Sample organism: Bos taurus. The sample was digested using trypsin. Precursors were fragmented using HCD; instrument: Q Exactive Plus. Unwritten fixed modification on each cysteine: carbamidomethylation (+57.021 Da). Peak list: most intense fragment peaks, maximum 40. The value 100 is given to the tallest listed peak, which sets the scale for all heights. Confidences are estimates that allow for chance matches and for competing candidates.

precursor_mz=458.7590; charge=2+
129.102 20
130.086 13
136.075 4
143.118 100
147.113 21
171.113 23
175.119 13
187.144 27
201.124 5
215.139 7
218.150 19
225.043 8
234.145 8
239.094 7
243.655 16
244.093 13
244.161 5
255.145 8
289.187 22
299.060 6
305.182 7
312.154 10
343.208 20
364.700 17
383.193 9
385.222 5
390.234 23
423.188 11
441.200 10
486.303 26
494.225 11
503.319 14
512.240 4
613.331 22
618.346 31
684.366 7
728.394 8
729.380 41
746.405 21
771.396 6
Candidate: AVQDITAAK, confident, 99%
Mods: none; Molecular formula: C39H69N11O14; Theoretical neutral mass: 915.5025 Da; Mass error: +1.0 ppm; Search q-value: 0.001; Measured neutral mass: 915.503 Da
Matched peaks:
| m/z | ion |
|---|---|
| 129.10 | y(1)-18 |
| 130.09 | y(1)-17 |
| 143.12 | a(2) |
| 147.11 | y(1) |
| 171.11 | b(2) |
| 187.14 | IT-28 internal |
| 201.12 | y(2)-17 |
| 215.14 | IT internal |
| 218.15 | y(2) |
| 244.09 | QD internal |
| 289.19 | y(3) |
| 364.70 | y(7)-18^2 |
| 390.23 | y(4) |
| 503.32 | y(5) |
| 618.35 | y(6) |
| 728.39 | y(7)-18 |
| 729.38 | y(7)-17 |
| 746.41 | y(7) |